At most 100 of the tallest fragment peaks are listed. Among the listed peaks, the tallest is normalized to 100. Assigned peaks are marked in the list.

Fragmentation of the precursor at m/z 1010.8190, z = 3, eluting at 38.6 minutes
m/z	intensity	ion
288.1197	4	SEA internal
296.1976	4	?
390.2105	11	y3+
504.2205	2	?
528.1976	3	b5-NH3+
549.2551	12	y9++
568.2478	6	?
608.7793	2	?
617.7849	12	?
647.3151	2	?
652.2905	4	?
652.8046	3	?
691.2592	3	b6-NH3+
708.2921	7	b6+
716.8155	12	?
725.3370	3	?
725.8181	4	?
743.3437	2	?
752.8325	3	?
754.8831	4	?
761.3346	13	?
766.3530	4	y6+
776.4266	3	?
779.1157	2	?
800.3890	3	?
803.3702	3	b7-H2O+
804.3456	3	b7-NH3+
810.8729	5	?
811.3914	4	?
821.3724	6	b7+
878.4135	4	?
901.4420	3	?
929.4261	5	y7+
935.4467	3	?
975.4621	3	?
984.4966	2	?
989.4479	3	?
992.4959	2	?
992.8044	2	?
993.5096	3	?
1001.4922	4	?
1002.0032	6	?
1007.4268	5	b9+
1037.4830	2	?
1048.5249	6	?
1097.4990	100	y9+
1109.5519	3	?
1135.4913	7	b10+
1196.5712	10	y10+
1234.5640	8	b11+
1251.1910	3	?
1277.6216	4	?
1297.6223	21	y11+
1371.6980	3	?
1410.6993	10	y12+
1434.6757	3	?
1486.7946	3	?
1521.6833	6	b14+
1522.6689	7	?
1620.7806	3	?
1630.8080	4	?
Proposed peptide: QTAEDYLGEQVSEAVITVPAYFNDSQR
Conf.: 0.99
Other possibilities: none close
Elemental formula: C132H200N34O48
Precursor mass error: +3.2 ppm
Explained intensity: 58%
Cleavages seen: 13 of 26
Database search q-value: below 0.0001

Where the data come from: Biological source: Myxococcus xanthus DK 1622. Experimental condition: strain: DK1622 background; material: cells. The proteins had been digested by trypsin. Fragmentation: HCD; instrument: Orbitrap Exploris 480.